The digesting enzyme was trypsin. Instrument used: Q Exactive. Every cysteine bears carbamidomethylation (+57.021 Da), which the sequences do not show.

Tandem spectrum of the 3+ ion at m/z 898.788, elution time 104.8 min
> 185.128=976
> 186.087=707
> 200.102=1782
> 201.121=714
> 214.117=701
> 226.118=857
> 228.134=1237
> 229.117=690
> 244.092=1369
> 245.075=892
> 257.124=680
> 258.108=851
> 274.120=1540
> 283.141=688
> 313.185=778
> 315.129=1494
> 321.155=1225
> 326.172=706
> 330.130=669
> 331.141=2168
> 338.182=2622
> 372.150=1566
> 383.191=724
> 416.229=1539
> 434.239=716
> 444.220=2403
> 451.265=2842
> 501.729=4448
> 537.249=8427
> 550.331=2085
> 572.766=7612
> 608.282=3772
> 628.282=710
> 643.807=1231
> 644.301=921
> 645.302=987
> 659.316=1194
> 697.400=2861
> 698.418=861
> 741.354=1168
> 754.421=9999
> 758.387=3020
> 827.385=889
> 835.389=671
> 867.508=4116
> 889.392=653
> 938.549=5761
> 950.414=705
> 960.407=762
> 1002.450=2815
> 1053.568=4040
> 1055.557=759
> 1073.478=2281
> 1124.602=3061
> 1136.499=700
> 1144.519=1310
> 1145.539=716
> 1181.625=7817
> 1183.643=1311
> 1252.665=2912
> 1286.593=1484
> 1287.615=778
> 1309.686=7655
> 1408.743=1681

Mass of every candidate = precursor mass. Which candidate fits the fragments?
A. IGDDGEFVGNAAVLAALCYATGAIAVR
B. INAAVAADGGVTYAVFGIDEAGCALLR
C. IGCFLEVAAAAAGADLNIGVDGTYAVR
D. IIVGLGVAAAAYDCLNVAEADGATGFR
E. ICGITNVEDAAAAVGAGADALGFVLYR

Answer: E

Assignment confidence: very high
Annotation:
185.128 → int AL
186.087 → int GAG
200.102 → int AGA
201.121 → int VE-CO
214.117 → int NV
228.134 → int AVG
229.117 → int VE
244.092 → int GAD
245.075 → int ED
257.124 → int GAGA
258.108 → int DAA
274.120 → b_2
313.185 → int AAAV
315.129 → int AGAD
321.155 → y_2-NH3
331.141 → b_3
338.182 → y_2
416.229 → a_4
434.239 → y_3-NH3
444.220 → b_4
451.265 → y_3
550.331 → y_4
659.316 → b_6
697.400 → y_5
741.354 → b_7-NH3
754.421 → y_6
758.387 → b_7
867.508 → y_7
938.549 → y_8
1002.450 → b_9
1053.568 → y_9
1073.478 → b_10
1124.602 → y_10
1144.519 → b_11
1181.625 → y_11
1252.665 → y_12
1286.593 → b_13
1309.686 → y_13
1408.743 → y_14